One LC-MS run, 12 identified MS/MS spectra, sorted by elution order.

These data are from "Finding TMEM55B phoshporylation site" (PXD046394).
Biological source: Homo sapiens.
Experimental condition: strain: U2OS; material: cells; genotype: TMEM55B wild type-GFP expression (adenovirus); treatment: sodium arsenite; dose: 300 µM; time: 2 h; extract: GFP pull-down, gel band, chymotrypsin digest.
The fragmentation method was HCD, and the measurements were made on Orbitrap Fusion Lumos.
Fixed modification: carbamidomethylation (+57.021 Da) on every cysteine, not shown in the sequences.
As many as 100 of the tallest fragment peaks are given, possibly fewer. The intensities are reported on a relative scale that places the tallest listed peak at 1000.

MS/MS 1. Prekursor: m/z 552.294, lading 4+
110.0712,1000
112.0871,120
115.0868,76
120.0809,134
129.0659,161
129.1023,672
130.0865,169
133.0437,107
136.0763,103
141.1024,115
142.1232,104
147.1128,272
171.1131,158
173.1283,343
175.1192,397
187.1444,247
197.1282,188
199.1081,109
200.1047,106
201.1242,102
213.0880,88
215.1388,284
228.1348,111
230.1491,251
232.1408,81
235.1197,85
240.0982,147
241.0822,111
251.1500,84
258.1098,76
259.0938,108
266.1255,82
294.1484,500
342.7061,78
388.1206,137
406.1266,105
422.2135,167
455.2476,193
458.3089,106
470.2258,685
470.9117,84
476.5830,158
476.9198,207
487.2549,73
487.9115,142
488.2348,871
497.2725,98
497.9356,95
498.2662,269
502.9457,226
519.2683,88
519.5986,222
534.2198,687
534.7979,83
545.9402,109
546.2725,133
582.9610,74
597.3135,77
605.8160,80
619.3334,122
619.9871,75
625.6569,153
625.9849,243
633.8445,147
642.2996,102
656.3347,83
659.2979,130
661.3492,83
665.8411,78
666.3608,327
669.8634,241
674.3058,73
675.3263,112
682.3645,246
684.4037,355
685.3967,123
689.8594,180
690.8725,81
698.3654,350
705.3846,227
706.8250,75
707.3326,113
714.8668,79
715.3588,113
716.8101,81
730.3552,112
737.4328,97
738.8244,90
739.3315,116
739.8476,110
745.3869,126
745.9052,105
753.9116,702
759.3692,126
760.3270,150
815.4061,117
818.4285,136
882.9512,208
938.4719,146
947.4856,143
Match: LTVQEEPATTNREPSHIRK, probability 0.99
PTMs: none
Explained peaks: 110.0712 [imm. H] | 112.0871 [imm. R-NH3] | 129.1023 [y1-H2O] | 130.0865 [y1-NH3] | 147.1128 [y1] | 187.1444 [a2] | 197.1282 [b2-H2O] | 215.1388 [b2] | 502.9457 [y13(3+)] | 619.3334 [y10(2+)] | 661.3492 [y11-NH3(2+)] | 669.8634 [y11(2+)] | 698.3654 [y18(3+)] | 705.3846 [y12(2+)] | 737.4328 [y6] | 745.3869 [y13-NH3(2+)] | 753.9116 [y13(2+)] | 818.4285 [y14(2+)] | 882.9512 [y15(2+)] | 938.4719 [y16-NH3(2+)]

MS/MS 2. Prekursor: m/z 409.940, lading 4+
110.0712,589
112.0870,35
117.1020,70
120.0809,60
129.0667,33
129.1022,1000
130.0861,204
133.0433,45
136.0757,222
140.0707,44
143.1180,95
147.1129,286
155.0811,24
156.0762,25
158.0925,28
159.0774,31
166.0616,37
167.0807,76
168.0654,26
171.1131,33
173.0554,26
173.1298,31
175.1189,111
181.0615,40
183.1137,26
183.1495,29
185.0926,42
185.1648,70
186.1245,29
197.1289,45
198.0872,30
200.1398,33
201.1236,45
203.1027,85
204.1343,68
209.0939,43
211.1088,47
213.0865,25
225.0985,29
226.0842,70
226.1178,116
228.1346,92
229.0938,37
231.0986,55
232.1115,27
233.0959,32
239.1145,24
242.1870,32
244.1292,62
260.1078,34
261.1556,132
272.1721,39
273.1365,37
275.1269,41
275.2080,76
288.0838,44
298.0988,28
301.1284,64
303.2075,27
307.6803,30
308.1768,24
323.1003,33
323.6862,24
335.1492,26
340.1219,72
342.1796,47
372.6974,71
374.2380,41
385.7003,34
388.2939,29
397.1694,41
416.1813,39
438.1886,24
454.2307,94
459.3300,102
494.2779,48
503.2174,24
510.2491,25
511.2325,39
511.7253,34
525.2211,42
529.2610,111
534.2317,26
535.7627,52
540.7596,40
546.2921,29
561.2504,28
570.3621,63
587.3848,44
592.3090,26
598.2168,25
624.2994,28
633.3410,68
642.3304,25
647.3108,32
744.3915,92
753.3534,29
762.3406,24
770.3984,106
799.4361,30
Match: IGAVNCGDDRMLCR, probability 0.90
PTMs: only the fixed ones
Explained peaks: 112.0870 [imm. R-NH3] | 133.0433 [imm. C(cam)] | 143.1180 [a2] | 158.0925 [y1-NH3] | 171.1131 [b2] | 175.1189 [y1] | 335.1492 [y2] | 503.2174 [y8-NH3(2+)] | 511.7253 [y8(2+)]
Another precursor seems to contribute: LKGDDLQAIKK/3 at m/z 410.25, with 147.1129 [y1] | 242.1870 [b2] | 275.2080 [y2] | 388.2939 [y3] | 459.3300 [y4] | 529.2610 [b5] | 587.3848 [y5]

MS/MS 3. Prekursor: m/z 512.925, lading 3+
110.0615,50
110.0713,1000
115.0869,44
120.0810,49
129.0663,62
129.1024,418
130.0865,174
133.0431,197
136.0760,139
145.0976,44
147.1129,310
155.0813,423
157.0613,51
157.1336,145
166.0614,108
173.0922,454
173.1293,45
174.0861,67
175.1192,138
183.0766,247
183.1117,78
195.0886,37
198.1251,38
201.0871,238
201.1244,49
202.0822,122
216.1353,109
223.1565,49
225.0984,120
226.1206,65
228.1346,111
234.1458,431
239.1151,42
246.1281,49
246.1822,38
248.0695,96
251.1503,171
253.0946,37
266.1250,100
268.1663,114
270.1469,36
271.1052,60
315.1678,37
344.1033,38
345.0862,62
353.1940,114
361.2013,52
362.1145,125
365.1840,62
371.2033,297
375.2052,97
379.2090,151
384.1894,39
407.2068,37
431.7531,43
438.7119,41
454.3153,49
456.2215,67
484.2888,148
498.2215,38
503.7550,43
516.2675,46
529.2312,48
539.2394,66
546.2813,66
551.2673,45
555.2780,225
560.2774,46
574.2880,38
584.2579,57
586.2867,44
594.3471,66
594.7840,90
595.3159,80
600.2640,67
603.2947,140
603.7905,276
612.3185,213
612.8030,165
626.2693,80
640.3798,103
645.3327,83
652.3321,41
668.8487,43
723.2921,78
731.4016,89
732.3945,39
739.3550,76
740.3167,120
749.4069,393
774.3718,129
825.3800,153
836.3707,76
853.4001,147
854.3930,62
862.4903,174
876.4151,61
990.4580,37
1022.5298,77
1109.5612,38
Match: EAINSCLHQIHSK, probability 0.99
PTMs: only the fixed ones
Explained peaks: 110.0713 [imm. H] | 129.1024 [y1-H2O] | 130.0865 [y1-NH3] | 133.0431 [imm. C(cam)] | 147.1129 [y1] | 173.0922 [a2] | 174.0861 [int(NS-CO)] | 183.0766 [b2-H2O] | 201.0871 [b2] | 202.0822 [int(NS)] | 216.1353 [y2-H2O] | 223.1565 [int(LH-CO)] | 225.0984 [int(HS)] | 228.1346 [int(IN)] | 234.1458 [y2] | 248.0695 [int(SC)] | 251.1503 [int(LH)] | 266.1250 [int(HQ)] | 315.1678 [int(INS)] | 344.1033 [int(NSC-H2O)] | 353.1940 [y3-H2O] | 362.1145 [int(NSC)] | 371.2033 [y3] | 375.2052 [y6(2+)] | 379.2090 [int(LHQ)] | 431.7531 [y7(2+)] | 484.2888 [y4] | 498.2215 [b5-NH3] | 516.2675 [int(HQIH)] | 539.2394 [int(CLHQ)] | 546.2813 [y9-H2O(2+)] | 555.2780 [y9(2+)] | 594.3471 [y5-H2O] | 595.3159 [y5-NH3] | 603.2947 [y10-H2O(2+)] | 603.7905 [y10-NH3(2+)] | 668.8487 [y11(2+)] | 731.4016 [y6-H2O] | 749.4069 [y6] | 862.4903 [y7] | 1022.5298 [y8] | 1109.5612 [y9]

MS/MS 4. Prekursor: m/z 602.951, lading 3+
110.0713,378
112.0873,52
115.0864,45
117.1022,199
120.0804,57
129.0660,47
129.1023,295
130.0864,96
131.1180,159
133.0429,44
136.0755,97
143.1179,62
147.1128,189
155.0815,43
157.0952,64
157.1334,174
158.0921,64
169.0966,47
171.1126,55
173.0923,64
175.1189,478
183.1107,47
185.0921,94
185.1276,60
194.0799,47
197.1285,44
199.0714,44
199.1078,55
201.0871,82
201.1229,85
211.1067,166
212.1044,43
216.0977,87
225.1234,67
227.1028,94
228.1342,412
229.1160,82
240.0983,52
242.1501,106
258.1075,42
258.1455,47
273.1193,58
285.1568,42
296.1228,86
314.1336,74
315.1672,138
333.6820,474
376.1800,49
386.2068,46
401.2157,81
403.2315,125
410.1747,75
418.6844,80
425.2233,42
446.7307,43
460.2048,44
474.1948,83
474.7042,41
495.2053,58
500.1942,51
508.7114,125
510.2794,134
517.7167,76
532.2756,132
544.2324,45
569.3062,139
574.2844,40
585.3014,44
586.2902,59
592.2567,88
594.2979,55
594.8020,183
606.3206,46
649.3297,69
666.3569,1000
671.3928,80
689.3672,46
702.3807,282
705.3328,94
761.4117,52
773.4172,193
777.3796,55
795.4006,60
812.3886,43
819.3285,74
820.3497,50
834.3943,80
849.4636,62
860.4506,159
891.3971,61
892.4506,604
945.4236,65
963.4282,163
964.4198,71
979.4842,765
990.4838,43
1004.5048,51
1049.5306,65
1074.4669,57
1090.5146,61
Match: IDSHHDNQSAVAELDR, probability 0.99
PTMs: none
Explained peaks: 110.0713 [imm. H] | 112.0873 [imm. R-NH3] | 158.0921 [y1-NH3] | 175.1189 [y1] | 201.1229 [a2] | 211.1067 [b2-H2O] | 229.1160 [b2] | 242.1501 [int(AVA)] | 258.1455 [int(SAV)] | 273.1193 [y2-NH3] | 386.2068 [y3-NH3] | 403.2315 [y3] | 410.1747 [b7(2+)] | 474.1948 [b8(2+)] | 508.7114 [b9-H2O(2+)] | 517.7167 [b9(2+)] | 532.2756 [y4] | 544.2324 [b10-H2O(2+)] | 585.3014 [y5-H2O] | 586.2902 [y5-NH3] | 702.3807 [y6] | 773.4172 [y7] | 819.3285 [b7] | 860.4506 [y8]

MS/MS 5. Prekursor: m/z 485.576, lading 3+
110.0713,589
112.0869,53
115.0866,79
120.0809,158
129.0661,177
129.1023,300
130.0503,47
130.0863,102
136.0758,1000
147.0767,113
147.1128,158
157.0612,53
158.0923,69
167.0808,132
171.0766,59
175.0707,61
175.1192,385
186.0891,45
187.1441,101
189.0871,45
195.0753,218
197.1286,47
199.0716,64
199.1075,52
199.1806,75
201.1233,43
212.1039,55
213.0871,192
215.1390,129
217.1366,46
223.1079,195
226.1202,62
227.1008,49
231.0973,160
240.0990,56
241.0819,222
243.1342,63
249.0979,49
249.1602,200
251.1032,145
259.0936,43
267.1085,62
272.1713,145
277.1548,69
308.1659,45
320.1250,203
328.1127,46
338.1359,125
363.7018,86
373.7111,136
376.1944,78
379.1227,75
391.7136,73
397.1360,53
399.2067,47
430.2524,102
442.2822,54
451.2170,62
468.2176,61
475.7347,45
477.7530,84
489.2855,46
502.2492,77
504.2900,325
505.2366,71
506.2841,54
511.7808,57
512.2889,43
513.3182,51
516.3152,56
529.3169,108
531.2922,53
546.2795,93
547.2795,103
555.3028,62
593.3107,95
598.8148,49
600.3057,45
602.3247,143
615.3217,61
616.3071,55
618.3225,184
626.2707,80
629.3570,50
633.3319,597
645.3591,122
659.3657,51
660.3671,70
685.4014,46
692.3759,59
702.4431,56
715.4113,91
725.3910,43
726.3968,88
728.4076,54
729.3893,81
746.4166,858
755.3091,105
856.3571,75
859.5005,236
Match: EESSYILESNRK, probability 0.99
PTMs: none
Explained peaks: 112.0869 [imm. R-NH3] | 129.1023 [y1-H2O] | 130.0863 [y1-NH3] | 136.0758 [imm. Y] | 147.1128 [y1] | 231.0973 [a2] | 241.0819 [b2-H2O] | 259.0936 [b2] | 308.1659 [y5-H2O(2+)] | 320.1250 [int(SSY-H2O)] | 328.1127 [b3-H2O] | 338.1359 [int(SSY)] | 373.7111 [y6(2+)] | 430.2524 [y7(2+)] | 451.2170 [int(SSYI)] | 504.2900 [y4] | 511.7808 [y8(2+)] | 555.3028 [y9(2+)] | 598.8148 [y10(2+)] | 615.3217 [y5-H2O] | 616.3071 [y5-NH3] | 633.3319 [y5] | 728.4076 [y6-H2O] | 729.3893 [y6-NH3] | 746.4166 [y6] | 859.5005 [y7]

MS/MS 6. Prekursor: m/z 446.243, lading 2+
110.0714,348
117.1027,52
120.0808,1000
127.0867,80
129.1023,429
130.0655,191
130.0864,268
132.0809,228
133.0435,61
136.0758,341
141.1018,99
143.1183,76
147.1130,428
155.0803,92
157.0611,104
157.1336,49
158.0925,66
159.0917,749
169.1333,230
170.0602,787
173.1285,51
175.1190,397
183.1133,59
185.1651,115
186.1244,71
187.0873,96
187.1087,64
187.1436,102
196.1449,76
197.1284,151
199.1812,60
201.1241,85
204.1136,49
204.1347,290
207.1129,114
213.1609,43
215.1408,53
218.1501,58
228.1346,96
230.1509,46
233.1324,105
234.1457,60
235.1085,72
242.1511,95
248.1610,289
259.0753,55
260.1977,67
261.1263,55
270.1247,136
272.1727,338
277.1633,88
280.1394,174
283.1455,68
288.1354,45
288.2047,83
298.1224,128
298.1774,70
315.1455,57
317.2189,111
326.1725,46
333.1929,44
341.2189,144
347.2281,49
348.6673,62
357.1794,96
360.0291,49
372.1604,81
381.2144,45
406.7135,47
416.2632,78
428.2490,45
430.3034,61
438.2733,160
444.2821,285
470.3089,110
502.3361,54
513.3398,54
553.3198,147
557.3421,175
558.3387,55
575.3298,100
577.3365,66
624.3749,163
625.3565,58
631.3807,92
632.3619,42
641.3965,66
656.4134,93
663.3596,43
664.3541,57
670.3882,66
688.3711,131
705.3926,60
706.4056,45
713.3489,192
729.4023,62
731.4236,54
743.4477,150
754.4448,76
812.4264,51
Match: WQM(+15.99)LIGK, probability 0.99
PTMs: oxidation on M3
Explained peaks: 129.1023 [y1-H2O] | 130.0864 [y1-NH3] | 147.1130 [y1] | 159.0917 [imm. W] | 186.1244 [y2-H2O] | 187.1087 [y2-NH3] | 204.1347 [y2] | 298.1224 [b2-NH3] | 315.1455 [b2] | 317.2189 [y3] | 430.3034 [y4] | 513.3398 [y5-CH4SO] | 577.3365 [y5] | 641.3965 [y6-CH4SO] | 688.3711 [y6-NH3] | 705.3926 [y6]
Another precursor seems to contribute: AAHIFNEALVCHQIR/4 at m/z 445.48, with 175.1190 [y1] | 280.1394 [b3] | 288.2047 [y2] | 416.2632 [y3] | 553.3198 [y4] | 713.3489 [y5] | 812.4264 [y6]

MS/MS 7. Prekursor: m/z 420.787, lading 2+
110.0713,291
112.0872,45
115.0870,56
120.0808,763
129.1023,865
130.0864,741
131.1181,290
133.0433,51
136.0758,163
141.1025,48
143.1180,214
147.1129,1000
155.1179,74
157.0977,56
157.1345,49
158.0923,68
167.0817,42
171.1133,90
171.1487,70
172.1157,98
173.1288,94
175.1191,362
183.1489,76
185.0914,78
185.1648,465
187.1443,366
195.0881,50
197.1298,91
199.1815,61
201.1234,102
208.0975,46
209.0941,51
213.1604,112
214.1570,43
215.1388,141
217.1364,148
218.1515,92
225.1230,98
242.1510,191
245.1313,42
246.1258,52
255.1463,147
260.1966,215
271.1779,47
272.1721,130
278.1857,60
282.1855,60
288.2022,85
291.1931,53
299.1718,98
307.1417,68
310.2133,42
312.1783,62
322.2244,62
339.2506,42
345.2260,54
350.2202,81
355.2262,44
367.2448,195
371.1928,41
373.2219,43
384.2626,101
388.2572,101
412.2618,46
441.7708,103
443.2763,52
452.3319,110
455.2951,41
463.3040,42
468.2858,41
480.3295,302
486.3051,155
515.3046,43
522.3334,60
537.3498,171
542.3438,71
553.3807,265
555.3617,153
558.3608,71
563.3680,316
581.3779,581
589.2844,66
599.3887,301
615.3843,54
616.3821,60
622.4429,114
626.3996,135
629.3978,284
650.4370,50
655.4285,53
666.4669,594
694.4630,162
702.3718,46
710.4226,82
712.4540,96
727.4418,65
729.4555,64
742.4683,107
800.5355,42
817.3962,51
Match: KILLTPR, probability 0.98
PTMs: none
Explained peaks: 112.0872 [imm. R-NH3] | 158.0923 [y1-NH3] | 175.1191 [y1] | 255.1463 [y2-NH3] | 272.1721 [y2] | 291.1931 [y5-H2O(2+)] | 373.2219 [y3] | 486.3051 [y4] | 581.3779 [y5-H2O] | 599.3887 [y5] | 694.4630 [y6-H2O]

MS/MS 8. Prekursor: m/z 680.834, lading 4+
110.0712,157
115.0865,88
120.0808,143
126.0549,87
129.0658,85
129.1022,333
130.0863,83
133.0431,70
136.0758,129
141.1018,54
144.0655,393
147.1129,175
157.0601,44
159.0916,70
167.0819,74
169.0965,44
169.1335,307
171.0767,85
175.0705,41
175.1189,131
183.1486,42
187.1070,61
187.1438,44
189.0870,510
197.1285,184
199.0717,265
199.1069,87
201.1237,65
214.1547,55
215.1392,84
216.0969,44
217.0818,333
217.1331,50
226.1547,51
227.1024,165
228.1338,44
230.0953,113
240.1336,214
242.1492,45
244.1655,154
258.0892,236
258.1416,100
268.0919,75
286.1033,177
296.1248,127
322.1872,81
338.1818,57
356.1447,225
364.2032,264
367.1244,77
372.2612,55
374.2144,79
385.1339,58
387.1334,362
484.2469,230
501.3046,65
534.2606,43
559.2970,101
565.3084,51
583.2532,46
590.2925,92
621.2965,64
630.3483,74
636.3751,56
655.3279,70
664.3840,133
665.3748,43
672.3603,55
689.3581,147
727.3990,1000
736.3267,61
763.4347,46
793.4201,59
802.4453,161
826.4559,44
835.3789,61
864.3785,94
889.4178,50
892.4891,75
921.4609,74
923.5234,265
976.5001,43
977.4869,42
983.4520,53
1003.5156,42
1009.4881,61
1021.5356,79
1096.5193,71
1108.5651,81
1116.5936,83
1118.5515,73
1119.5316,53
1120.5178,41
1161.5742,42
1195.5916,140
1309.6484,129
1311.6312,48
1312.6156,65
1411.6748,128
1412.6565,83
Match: DTSSEEVNLSHIVPCEPVPEEKPK, probability 0.90
PTMs: only the fixed ones
Explained peaks: 110.0712 [imm. H] | 129.1022 [y1-H2O] | 130.0863 [y1-NH3] | 133.0431 [imm. C(cam)] | 147.1129 [y1] | 189.0870 [a2] | 199.0717 [b2-H2O] | 217.0818 [b2] | 226.1547 [y2-H2O] | 242.1492 [y4-H2O(2+)] | 244.1655 [y2] | 286.1033 [b3-H2O] | 338.1818 [int(LSH)] | 356.1447 [int(PEE)] | 364.2032 [y6(2+)] | 372.2612 [y3] | 387.1334 [int(PCE)] | 501.3046 [y4] | 583.2532 [int(PCEPV)] | 630.3483 [y5] | 655.3279 [y11(2+)] | 727.3990 [y6] | 923.5234 [y8] | 1309.6484 [y11] | 1312.6156 [b12] | 1411.6748 [b13]

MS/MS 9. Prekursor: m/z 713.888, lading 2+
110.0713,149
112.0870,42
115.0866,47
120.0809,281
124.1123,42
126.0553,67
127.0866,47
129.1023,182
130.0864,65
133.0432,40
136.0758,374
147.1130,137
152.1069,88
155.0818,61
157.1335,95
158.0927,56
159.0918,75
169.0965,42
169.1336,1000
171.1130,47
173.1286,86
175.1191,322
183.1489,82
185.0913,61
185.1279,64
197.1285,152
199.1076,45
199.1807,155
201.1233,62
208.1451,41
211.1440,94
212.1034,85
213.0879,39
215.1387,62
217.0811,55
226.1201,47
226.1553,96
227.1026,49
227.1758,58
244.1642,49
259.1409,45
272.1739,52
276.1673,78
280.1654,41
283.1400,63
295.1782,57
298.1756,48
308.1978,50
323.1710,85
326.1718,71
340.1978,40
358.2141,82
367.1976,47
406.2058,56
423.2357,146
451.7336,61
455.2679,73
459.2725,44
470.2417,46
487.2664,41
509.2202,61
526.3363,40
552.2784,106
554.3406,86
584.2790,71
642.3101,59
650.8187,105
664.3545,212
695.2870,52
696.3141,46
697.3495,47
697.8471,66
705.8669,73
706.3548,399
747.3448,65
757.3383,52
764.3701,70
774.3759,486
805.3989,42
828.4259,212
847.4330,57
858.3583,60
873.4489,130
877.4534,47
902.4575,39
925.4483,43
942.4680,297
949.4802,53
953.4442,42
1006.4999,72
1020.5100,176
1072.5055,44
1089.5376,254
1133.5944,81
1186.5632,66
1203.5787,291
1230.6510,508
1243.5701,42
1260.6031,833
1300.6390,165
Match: VPPLFVPQGTSER, probability 0.99
PTMs: none
Explained peaks: 112.0870 [imm. R-NH3] | 120.0809 [imm. F] | 158.0927 [y1-NH3] | 169.1336 [a2] | 175.1191 [y1] | 197.1285 [b2] | 276.1673 [b3-H2O] | 283.1400 [int(PQG)] | 308.1978 [int(PPL)] | 358.2141 [int(PLF)] | 455.2679 [int(PPLF)] | 664.3545 [y12(2+)] | 774.3759 [y7] | 873.4489 [y8] | 1020.5100 [y9] | 1133.5944 [y10] | 1230.6510 [y11]

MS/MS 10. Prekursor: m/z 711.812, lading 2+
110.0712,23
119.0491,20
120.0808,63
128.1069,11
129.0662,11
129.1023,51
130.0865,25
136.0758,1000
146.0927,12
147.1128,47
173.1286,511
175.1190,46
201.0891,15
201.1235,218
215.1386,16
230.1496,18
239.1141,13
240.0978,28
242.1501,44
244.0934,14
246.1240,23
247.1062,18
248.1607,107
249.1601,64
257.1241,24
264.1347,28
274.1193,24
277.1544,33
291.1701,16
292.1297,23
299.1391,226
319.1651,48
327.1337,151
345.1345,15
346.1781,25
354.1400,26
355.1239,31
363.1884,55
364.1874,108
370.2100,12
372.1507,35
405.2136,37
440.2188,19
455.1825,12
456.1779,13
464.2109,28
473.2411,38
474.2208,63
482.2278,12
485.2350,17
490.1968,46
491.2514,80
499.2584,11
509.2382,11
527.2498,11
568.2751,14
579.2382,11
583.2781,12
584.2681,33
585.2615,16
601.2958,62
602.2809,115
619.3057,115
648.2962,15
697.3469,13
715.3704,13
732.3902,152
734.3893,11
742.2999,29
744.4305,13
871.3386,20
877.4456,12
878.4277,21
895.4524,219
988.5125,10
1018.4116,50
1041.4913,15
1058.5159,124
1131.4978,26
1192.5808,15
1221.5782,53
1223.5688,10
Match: QYIFEYDSSDR, probability 0.99
PTMs: none
Explained peaks: 120.0808 [imm. F] | 136.0758 [imm. Y] | 175.1190 [y1] | 264.1347 [a2] | 274.1193 [b2-H2O] | 292.1297 [b2] | 405.2136 [b3] | 464.2109 [y4] | 579.2382 [y5] | 742.2999 [y6] | 871.3386 [y7] | 1018.4116 [y8] | 1131.4978 [y9]

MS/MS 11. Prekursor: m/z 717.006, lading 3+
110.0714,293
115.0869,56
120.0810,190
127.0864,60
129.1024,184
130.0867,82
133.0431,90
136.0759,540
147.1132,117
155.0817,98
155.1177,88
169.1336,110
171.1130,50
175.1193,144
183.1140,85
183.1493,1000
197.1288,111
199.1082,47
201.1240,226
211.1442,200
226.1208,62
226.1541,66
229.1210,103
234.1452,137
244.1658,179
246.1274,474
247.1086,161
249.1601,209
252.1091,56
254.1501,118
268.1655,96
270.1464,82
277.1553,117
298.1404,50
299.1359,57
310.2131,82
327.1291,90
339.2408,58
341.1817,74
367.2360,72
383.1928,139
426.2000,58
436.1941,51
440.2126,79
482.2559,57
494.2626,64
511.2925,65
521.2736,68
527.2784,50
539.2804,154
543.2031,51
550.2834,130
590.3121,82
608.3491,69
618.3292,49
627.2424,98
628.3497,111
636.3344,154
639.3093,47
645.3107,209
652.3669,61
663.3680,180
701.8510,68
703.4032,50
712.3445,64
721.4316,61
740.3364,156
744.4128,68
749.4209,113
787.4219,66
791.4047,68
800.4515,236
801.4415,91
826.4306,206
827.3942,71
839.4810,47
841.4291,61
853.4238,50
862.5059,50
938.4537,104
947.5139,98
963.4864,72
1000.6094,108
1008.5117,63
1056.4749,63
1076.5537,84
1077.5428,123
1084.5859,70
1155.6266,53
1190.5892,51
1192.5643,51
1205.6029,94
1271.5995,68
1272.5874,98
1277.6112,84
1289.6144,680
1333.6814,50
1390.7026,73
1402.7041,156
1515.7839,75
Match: CLPSNEDKEEFPLCALAR, probability 0.90
PTMs: only the fixed ones
Explained peaks: 120.0810 [imm. F] | 133.0431 [a1] | 175.1193 [y1] | 246.1274 [a2] | 590.3121 [y5] | 703.4032 [y6] | 800.4515 [y7] | 938.4537 [y16(2+)] | 947.5139 [y8] | 1076.5537 [y9] | 1205.6029 [y10] | 1333.6814 [y11]

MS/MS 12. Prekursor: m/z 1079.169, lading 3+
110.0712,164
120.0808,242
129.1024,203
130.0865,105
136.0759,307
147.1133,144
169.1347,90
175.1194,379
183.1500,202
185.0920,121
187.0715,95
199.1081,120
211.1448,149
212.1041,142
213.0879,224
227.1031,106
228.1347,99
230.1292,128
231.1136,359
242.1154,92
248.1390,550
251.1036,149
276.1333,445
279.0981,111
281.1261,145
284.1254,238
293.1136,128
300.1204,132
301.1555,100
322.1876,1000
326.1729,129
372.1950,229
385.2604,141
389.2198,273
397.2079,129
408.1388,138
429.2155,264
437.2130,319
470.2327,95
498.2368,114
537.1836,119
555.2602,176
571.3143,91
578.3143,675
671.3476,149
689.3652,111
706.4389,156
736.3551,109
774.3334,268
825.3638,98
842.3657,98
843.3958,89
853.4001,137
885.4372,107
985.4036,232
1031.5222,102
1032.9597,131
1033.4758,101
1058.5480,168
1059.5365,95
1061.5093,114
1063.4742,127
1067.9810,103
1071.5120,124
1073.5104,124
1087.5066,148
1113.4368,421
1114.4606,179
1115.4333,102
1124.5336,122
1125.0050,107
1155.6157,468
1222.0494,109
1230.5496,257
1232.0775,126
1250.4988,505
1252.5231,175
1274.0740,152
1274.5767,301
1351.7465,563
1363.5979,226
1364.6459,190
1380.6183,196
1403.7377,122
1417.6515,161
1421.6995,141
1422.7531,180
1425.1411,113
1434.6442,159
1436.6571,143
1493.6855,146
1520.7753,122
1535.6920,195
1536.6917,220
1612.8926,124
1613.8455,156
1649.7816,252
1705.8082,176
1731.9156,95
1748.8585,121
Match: QFLGSGVSPDLANEDGLTALHQCCIDDFR, probability 0.99
PTMs: only the fixed ones
Explained peaks: 110.0712 [imm. H] | 120.0808 [imm. F] | 175.1194 [y1] | 248.1390 [a2] | 276.1333 [b2] | 300.1204 [int(SPD)] | 322.1876 [y2] | 326.1729 [int(PDL)] | 372.1950 [b3-NH3] | 389.2198 [b3] | 397.2079 [int(PDLA)] | 429.2155 [b4-NH3] | 437.2130 [y3] | 671.3476 [b7-H2O] | 689.3652 [b7] | 825.3638 [y6] | 853.4001 [y14(2+)] | 985.4036 [y7] | 1067.9810 [y18(2+)] | 1073.5104 [parent-NH3(3+)] | 1113.4368 [y8] | 1124.5336 [y19(2+)] | 1222.0494 [y21-NH3(2+)] | 1230.5496 [y21(2+)] | 1250.4988 [y9] | 1274.0740 [y22(2+)] | 1274.5767 [y22(2+) iso1] | 1363.5979 [y10] | 1434.6442 [y11] | 1535.6920 [y12] | 1536.6917 [y12 iso1] | 1705.8082 [y14]